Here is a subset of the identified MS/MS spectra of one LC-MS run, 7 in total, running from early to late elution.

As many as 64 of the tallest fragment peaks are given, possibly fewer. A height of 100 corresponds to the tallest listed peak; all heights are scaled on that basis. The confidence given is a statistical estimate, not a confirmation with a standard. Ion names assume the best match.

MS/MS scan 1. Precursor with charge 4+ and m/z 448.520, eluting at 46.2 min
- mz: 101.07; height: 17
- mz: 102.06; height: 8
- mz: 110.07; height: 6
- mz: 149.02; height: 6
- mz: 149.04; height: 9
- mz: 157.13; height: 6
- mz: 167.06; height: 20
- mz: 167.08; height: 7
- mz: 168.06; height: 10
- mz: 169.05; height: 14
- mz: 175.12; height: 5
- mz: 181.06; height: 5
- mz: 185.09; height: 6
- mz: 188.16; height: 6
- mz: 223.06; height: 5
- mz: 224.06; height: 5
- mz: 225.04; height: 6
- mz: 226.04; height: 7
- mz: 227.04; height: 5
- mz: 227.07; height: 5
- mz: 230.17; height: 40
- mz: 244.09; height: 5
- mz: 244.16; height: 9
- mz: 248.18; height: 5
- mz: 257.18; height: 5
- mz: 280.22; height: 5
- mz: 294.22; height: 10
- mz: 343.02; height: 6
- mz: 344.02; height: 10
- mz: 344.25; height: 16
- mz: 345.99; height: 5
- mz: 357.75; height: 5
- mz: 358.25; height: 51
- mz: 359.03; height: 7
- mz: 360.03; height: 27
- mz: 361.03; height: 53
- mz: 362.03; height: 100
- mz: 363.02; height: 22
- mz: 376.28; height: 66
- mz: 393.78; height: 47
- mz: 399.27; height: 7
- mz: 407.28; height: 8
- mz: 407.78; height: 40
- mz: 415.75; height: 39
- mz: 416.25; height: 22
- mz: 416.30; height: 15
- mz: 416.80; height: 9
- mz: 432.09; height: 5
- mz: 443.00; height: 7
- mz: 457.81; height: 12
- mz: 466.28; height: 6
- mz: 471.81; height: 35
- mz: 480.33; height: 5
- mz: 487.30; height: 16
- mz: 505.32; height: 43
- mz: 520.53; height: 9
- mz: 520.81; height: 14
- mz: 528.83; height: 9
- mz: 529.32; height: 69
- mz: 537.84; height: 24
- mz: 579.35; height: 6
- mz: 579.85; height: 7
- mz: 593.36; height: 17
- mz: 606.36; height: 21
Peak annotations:
m/z 529.32: b(5)++
m/z 376.28: y(1)
m/z 358.25: b(2)++
m/z 505.32: y(2)
m/z 407.78: b(3)++
m/z 230.17: cleaved tag
m/z 471.81: b(4)++
m/z 606.36: y(3)
m/z 101.07: imm Q
m/z 593.36: b(6)++
m/z 487.30: y(2)-H2O
m/z 520.81: b(5)-NH3++
m/z 294.22: b(1)++
m/z 244.16: y(2)-H2O++
m/z 102.06: imm E
m/z 399.27: b(3)-NH3++
Best match: [+229.1629]-K[+229.1629]QVQDQTEK[+229.1629] [confident, 99%]

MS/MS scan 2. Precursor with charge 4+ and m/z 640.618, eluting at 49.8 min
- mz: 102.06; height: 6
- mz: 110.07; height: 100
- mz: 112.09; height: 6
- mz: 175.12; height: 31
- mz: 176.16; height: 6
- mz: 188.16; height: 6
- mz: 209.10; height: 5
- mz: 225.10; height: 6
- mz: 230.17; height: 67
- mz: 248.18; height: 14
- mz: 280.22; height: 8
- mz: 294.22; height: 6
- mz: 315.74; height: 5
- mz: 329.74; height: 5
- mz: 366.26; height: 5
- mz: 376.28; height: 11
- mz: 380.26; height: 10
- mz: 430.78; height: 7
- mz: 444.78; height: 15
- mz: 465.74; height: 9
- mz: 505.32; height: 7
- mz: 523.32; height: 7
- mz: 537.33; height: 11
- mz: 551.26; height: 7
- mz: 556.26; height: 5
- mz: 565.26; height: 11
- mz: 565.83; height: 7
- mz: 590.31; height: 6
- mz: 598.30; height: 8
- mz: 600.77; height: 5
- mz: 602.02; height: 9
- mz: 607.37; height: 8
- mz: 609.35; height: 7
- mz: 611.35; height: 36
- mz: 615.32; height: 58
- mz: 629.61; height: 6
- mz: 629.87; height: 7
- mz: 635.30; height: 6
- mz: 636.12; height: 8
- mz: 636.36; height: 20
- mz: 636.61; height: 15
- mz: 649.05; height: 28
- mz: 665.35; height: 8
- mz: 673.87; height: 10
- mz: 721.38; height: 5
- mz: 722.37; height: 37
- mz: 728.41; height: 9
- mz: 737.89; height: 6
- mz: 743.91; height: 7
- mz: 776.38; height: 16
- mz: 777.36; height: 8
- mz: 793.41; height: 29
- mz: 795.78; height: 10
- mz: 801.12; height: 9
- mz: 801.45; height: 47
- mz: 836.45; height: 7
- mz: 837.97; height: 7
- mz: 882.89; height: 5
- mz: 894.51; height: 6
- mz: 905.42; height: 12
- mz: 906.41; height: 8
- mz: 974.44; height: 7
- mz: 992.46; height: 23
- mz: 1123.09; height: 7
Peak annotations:
m/z 230.17: cleaved tag
m/z 615.32: y(6)
m/z 611.35: b(11)+++
m/z 175.12: y(1)
m/z 649.05: b(12)+++
m/z 636.36: precursor-NH3++++
m/z 444.78: b(4)++
m/z 636.61: precursor-NH3++++ isotope
m/z 537.33: b(6)++
m/z 673.87: b(9)++
m/z 795.78: b(17)+++
m/z 380.26: b(3)++
m/z 728.41: y(7)
m/z 636.12: precursor-H2O++++
m/z 607.37: y(9)++
m/z 598.30: y(6)-NH3
m/z 665.35: b(9)-NH3++
m/z 836.45: y(14)++
m/z 609.35: b(8)++
m/z 743.91: y(12)++
m/z 565.83: b(7)++
m/z 112.09: imm R-NH3
m/z 294.22: b(1)++
m/z 102.06: imm E
m/z 737.89: b(10)++
m/z 329.74: b(2)++
Best match: [+229.1629]-K[+229.1629]ATEGQGSEQK[+229.1629]IPGATNR [confident, 99%]
Probable co-eluting peptide: [+229.1629]-TC[+57.0215]VADESHAGC[+57.0215]EK[+229.1629] (3+), giving y(1) 376.28, y(2) 505.32, b(3) 590.31, y(4) 722.37, b(5) 776.38, y(5) 793.41, b(6) 905.42, b(7) 992.46

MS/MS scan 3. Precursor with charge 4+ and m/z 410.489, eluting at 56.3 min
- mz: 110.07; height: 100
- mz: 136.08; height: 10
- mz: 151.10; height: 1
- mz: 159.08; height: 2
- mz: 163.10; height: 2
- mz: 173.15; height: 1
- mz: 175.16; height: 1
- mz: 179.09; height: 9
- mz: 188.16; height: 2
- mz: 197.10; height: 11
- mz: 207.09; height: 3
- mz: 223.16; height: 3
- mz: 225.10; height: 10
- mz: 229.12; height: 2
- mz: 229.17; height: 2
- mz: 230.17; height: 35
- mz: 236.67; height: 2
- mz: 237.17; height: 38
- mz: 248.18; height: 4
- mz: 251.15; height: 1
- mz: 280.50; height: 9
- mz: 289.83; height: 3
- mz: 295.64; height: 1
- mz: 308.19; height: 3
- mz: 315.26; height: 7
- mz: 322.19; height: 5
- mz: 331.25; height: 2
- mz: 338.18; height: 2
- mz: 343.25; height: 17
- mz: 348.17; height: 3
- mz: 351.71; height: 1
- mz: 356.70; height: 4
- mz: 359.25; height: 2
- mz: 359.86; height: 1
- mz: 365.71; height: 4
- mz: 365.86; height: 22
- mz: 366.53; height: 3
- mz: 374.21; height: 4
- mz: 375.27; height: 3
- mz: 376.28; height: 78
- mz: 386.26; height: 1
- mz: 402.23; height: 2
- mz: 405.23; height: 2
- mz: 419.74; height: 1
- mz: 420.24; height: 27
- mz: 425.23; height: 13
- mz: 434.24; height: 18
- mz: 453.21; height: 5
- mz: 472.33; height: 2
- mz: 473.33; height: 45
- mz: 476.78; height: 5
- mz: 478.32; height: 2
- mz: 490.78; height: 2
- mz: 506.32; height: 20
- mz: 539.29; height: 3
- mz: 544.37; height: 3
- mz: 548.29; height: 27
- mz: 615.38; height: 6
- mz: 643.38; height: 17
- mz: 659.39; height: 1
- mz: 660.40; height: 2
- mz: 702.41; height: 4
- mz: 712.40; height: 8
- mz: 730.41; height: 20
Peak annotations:
m/z 110.07: imm H
m/z 376.28: y(1)
m/z 473.33: y(2)
m/z 237.17: y(2)++
m/z 230.17: cleaved tag
m/z 548.29: b(7)++
m/z 365.86: b(7)+++
m/z 730.41: b(4)
m/z 506.32: b(2)
m/z 434.24: b(5)++
m/z 643.38: b(3)
m/z 343.25: b(1)
m/z 425.23: b(5)-H2O++
m/z 197.10: int(HS-CO)
m/z 136.08: imm Y
m/z 225.10: int(HS)
m/z 712.40: b(4)-H2O
m/z 315.26: a(1)
m/z 615.38: a(3)
m/z 322.19: b(3)++
m/z 453.21: int(SHID)
m/z 365.71: b(4)++
m/z 702.41: a(4)
m/z 356.70: b(4)-H2O++
m/z 207.09: int(HS-H2O)
m/z 539.29: b(7)-H2O++
m/z 223.16: int(HI-CO)
m/z 544.37: y(3)
m/z 289.83: b(5)+++
m/z 229.12: int(ID)
m/z 490.78: b(6)++
m/z 338.18: int(SHI)
m/z 359.25: y(1)-NH3
m/z 478.32: a(2)
m/z 659.39: y(4)
m/z 251.15: int(HI)
Best match: [+229.1629]-IYHSHIDAPK[+229.1629] [confident, 99%]

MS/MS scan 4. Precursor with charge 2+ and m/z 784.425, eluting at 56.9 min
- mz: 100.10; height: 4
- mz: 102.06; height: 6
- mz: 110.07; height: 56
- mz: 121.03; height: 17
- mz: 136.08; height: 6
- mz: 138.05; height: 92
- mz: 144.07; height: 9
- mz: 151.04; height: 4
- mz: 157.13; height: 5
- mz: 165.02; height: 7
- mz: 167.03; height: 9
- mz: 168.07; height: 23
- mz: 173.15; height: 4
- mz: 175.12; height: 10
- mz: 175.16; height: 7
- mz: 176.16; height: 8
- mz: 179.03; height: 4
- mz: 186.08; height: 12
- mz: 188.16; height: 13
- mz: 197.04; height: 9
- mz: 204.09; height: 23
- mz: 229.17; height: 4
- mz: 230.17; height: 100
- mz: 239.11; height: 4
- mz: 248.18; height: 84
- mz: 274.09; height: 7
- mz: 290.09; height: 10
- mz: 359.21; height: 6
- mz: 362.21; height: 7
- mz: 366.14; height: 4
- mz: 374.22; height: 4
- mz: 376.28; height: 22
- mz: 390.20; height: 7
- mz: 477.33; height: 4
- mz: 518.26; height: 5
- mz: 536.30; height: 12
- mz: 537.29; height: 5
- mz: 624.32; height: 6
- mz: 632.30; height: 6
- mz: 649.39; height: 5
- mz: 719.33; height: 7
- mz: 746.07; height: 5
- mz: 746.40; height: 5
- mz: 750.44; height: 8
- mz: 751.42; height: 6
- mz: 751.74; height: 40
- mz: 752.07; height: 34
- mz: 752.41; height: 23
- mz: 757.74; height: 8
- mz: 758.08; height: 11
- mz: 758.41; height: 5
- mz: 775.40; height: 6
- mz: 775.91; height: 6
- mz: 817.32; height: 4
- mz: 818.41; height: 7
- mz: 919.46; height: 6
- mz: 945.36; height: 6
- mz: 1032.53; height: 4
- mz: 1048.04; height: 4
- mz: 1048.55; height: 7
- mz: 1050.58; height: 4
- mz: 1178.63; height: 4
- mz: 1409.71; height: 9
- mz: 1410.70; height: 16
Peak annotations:
m/z 230.17: cleaved tag
m/z 376.28: y(1)
m/z 536.30: y(2)
m/z 750.44: y(4)
m/z 390.20: b(1)
m/z 818.41: b(5)
m/z 719.33: b(4)
m/z 362.21: a(1)
m/z 919.46: b(6)
m/z 775.91: precursor-NH3++
m/z 775.40: precursor-H2O++
m/z 632.30: b(3)
m/z 518.26: b(2)
m/z 649.39: y(3)
m/z 1032.53: b(7)
m/z 1050.58: y(7)
m/z 1178.63: y(8)
Best match: [+229.1629]-C[+57.0215]QNSVTIC[+57.0215]K[+229.1629] [fairly confident, 90%]

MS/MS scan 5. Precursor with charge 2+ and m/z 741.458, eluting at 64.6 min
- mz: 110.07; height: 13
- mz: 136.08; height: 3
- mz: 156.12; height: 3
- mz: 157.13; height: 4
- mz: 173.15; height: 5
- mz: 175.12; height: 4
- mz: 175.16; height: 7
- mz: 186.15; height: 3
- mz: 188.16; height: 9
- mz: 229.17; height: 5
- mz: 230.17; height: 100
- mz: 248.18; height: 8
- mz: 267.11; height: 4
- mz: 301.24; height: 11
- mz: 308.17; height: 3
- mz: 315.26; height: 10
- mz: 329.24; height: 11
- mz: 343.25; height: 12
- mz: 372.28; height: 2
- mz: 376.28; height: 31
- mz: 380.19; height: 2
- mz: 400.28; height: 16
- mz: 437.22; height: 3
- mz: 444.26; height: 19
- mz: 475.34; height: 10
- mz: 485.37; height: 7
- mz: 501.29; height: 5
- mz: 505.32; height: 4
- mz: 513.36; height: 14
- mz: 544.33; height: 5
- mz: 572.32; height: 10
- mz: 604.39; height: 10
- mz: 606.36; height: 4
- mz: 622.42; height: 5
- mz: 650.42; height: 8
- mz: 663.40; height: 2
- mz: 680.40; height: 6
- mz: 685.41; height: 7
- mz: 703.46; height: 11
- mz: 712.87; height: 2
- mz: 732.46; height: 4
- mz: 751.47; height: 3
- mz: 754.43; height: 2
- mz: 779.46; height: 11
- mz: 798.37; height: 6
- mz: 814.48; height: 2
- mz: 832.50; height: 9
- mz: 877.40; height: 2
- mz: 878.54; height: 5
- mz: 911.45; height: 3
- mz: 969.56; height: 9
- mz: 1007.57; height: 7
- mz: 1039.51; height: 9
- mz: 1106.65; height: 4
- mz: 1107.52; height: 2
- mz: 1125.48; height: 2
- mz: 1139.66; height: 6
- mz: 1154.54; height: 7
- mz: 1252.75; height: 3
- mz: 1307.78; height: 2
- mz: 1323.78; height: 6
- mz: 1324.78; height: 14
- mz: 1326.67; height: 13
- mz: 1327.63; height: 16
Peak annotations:
m/z 230.17: cleaved tag
m/z 376.28: y(1)
m/z 400.28: b(2)
m/z 513.36: b(3)
m/z 110.07: imm H
m/z 343.25: b(1)
m/z 779.46: b(5)
m/z 703.46: y(4)
m/z 315.26: a(1)
m/z 604.39: y(3)
m/z 475.34: y(2)
m/z 832.50: y(5)
m/z 969.56: y(6)
m/z 650.42: b(4)
m/z 1007.57: b(7)
m/z 485.37: a(3)
m/z 1139.66: y(8)
m/z 622.42: a(4)
m/z 732.46: precursor-H2O++
m/z 1106.65: b(8)
m/z 437.22: int(GLHE)
m/z 308.17: int(GLH)
m/z 751.47: a(5)
m/z 814.48: y(5)-H2O
m/z 372.28: a(2)
m/z 380.19: int(LHE)
Best match: [+229.1629]-IGLHEVEVK[+229.1629] [confident, 99%]

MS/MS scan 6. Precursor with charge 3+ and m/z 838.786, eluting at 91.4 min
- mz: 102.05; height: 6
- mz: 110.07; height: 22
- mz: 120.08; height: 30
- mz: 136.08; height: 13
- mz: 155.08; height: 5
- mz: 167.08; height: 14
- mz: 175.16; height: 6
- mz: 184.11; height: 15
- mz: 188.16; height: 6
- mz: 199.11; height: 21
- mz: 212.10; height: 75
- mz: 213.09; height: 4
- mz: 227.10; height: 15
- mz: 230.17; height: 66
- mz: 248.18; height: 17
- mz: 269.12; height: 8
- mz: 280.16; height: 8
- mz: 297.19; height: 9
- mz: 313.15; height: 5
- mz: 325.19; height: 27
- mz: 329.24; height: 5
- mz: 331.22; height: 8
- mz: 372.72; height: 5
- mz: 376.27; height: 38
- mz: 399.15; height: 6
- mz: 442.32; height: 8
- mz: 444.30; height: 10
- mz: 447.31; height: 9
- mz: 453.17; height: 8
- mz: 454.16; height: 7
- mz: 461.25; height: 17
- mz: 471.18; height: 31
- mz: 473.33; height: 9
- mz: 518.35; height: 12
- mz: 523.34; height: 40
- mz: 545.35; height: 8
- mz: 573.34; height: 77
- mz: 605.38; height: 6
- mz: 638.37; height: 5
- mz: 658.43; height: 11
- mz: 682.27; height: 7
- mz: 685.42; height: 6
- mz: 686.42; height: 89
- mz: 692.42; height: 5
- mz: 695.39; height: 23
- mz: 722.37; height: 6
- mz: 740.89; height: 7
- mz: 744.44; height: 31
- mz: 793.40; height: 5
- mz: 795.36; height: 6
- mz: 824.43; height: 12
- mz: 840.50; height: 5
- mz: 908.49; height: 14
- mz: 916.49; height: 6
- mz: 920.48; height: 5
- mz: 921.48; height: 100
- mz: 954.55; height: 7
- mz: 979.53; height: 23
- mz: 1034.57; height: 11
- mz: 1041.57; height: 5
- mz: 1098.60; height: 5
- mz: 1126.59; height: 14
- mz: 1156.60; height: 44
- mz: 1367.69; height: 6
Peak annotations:
m/z 921.48: y(6)
m/z 686.42: b(4)
m/z 573.34: b(3)
m/z 212.10: int(PN)
m/z 230.17: cleaved tag
m/z 1156.60: b(9)
m/z 523.34: y(2)
m/z 376.27: y(1)
m/z 471.18: int(PGNSD)
m/z 120.08: imm F
m/z 325.19: int(PNI)
m/z 695.39: y(4)
m/z 199.11: int(PE-CO)
m/z 461.25: y(6)++
m/z 227.10: int(PE)
m/z 184.11: int(PN-CO)
m/z 824.43: y(5)
m/z 658.43: a(4)
m/z 1034.57: y(7)
m/z 444.30: b(2)
m/z 269.12: int(PGN)
m/z 545.35: a(3)
m/z 331.22: b(1)
m/z 954.55: b(7)
m/z 1367.69: b(11)
m/z 399.15: int(PEGD)
m/z 102.05: imm E
m/z 1041.57: b(8)
m/z 638.37: y(3)
m/z 155.08: int(PG)
m/z 840.50: b(6)
m/z 213.09: int(DP)
Best match: [+229.1629]-TLEIPGNSDPNIIPEGDFK[+229.1629] [confident, 99%]

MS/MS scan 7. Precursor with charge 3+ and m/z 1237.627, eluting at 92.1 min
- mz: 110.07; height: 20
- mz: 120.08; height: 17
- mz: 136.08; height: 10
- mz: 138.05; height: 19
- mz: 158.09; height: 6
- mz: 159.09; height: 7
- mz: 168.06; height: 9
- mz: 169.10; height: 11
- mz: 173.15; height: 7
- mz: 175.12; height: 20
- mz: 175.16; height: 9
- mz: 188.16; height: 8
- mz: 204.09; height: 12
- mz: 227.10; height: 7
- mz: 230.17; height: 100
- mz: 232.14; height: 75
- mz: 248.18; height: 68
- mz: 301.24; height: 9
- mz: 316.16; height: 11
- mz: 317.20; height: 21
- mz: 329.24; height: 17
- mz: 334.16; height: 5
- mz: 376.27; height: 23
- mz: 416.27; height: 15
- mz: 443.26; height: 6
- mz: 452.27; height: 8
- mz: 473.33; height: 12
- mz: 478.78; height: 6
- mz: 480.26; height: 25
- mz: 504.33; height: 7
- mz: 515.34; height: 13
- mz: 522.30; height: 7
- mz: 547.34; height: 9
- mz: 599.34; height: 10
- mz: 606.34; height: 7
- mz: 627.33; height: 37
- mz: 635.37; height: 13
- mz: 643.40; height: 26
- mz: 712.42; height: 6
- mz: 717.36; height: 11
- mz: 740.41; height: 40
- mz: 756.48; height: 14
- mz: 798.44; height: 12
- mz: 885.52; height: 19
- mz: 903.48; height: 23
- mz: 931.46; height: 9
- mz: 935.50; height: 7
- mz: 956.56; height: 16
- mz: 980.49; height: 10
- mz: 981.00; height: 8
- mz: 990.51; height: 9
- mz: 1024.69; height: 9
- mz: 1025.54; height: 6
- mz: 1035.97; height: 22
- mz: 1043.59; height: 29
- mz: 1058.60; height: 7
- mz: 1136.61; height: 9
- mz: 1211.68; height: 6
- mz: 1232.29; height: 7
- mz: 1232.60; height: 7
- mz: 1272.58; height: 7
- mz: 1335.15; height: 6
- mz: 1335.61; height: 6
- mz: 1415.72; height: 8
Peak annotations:
m/z 230.17: cleaved tag
m/z 232.14: y(2)
m/z 1043.59: b(8)
m/z 643.40: b(4)
m/z 175.12: y(1)
m/z 885.52: b(6)
m/z 120.08: imm F
m/z 329.24: b(1)
m/z 956.56: b(7)
m/z 416.27: b(2)
m/z 756.48: b(5)
m/z 515.34: b(3)
m/z 316.16: int(PAF)
m/z 136.08: imm Y
m/z 301.24: a(1)
m/z 1211.68: b(10)
m/z 158.09: y(1)-NH3
Best match: [+229.1629]-VSVQLEASPAFLAVPEK[+229.1629]EQETYC[+57.0215]IC[+57.0215]GNGR [fairly confident, 90%]

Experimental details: The material is from Bos taurus. BCA protein assay; 35 µg protein reduced (DTT), alkylated (IAA), acetone-precipitated, trypsin-digested; TMT sixplex labelling with pooled internal standard; DDA LC-MS/MS on Q Exactive. The sample: material: serum. Digestion of the proteins employed trypsin. Acquisition instrument: Q Exactive.